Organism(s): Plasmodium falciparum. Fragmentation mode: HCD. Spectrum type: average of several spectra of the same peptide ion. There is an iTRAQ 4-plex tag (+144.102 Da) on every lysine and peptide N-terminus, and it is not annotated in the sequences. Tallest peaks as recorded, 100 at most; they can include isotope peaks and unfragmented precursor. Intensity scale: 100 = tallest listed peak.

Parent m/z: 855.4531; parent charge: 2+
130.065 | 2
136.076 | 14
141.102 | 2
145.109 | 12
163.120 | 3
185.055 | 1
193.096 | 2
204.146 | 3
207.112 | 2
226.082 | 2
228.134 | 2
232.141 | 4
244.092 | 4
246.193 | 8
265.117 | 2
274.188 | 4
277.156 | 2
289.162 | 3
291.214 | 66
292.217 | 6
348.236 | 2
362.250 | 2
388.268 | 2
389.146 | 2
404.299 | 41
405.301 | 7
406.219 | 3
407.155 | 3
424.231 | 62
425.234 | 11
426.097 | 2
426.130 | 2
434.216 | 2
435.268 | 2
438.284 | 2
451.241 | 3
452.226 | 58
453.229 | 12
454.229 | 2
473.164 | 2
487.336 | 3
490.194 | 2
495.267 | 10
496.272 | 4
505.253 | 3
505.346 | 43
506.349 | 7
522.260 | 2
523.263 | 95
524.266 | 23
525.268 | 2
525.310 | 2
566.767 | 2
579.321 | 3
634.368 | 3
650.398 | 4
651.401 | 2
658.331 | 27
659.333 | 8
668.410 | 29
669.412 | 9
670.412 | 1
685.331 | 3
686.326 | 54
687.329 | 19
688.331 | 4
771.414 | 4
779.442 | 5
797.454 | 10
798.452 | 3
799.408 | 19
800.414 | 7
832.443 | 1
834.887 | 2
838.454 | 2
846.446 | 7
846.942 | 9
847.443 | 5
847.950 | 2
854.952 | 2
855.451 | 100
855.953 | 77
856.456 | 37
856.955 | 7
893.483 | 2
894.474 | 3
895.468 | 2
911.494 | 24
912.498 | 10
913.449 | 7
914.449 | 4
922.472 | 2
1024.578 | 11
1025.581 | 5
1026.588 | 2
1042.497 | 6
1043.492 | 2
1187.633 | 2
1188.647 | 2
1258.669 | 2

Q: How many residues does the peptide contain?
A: 12 residues in total.

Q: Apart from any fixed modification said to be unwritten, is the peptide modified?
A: No reportable modification.

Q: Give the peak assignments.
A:
136.076: imm Y
145.109: intact tag
204.146: a1
226.082: internal-NE-18
228.134: internal-IN
232.141: b1
244.092: internal-NE
265.117: internal-YT
274.188: y1-17
277.156: internal-YI
289.162: b2
291.214: y1
292.217: y1 iso1
389.146: internal-NEY-18
404.299: y2
405.301: y2 iso1
407.155: internal-NEY
424.231: a3
425.234: a3 iso1
434.216: b3-18
452.226: b3
453.229: b3 iso1
454.229: b3 iso2
487.336: y3-18
495.267: a4
496.272: a4 iso1
505.253: b4-18
505.346: y3
506.349: y3 iso1
523.263: b4
524.266: b4 iso1
525.268: b4 iso2
650.398: y4-18
651.401: y4-18 iso1
658.331: a5
659.333: a5 iso1
668.410: y4
669.412: y4 iso1
670.412: y4 iso2
686.326: b5
687.329: b5 iso1
688.331: b5 iso2
771.414: a6
779.442: y5-18
797.454: y5
798.452: y5 iso1
799.408: b6
800.414: b6 iso1
846.446: parent-18(2+)
846.942: parent-17(2+)
847.443: parent-17(2+) iso1
847.950: parent-17(2+) iso2
855.451: parent(2+)
855.953: parent(2+) iso1
856.456: parent(2+) iso2
856.955: parent(2+) iso3
893.483: y6-18
894.474: y6-17
895.468: y6-17 iso1
911.494: y6
912.498: y6 iso1
913.449: b7
914.449: b7 iso1
1024.578: y7
1025.581: y7 iso1
1026.588: y7 iso2
1042.497: b8
1043.492: b8 iso1
1187.633: y8
1188.647: y8 iso1
1258.669: y9

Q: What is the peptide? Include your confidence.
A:
1. SGYAYINEYTIK (0.99)